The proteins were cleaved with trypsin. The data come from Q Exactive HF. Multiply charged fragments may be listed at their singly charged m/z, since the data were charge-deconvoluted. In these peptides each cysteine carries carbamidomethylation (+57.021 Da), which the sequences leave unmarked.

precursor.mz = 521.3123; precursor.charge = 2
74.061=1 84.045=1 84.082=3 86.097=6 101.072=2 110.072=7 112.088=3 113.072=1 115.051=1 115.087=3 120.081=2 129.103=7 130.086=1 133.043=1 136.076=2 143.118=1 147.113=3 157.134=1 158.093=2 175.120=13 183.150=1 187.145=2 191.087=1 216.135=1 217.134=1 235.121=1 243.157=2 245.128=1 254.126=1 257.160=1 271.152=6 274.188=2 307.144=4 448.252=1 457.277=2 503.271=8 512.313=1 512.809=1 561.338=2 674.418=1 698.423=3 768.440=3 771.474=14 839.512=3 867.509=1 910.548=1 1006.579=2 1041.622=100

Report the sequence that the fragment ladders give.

For the precursor at m/z 521.3123 in charge state 2+, the neutral mass is 1040.610 Da.

The y series is read from the C-terminus and starts from water plus a proton (19.018):
y1 175.120: +156.102 = R
y2 274.188: +99.068 = V
y4 448.252: +174.064 = a mass that would fit S + S
y5 561.338: +113.086 = L/I
y6 674.418: +113.080 = L/I
y7 771.474: +97.056 = P
Difference between MH+ and the last y ion: 270.14 = a gap, perhaps N + R

b series read N-terminus first; origin at a proton (1.007):
b? 115.051: +114.044 = a mass that would fit N, or G + G
b? 271.152: +156.101 = R
b? 768.440: +497.288 = a stretch that the mass alone does not identify
b? 867.509: +99.069 = V
Gap between the last b ion and the whole peptide (MH+, less water): 156.10 = R

That gives [114.044 Da]RPLL[174.064 Da]VR; these steps do not settle the rest. Any L could be I.

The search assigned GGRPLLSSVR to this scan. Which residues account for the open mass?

- GG: calculated 114.043, observed 114.044
- SS: calculated 174.064, observed 174.064
Peptide mass: 1040.609 Da (calculated).

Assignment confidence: near certain, 99%
Labelled peaks:
  86.097 Imm-L/I
  112.088 Imm-R-NH3
  115.051 b2
  158.093 y1-NH3
  175.120 y1
  243.157 a3
  254.126 b3-NH3
  257.160 y2-NH3
  271.152 b3
  274.188 y2
  448.252 y4
  512.313 prec-H2O++
  561.338 y5
  674.418 y6
  768.440 b8
  771.474 y7
  839.512 a9
  867.509 b9
  910.548 y8-NH3
  1041.622 prec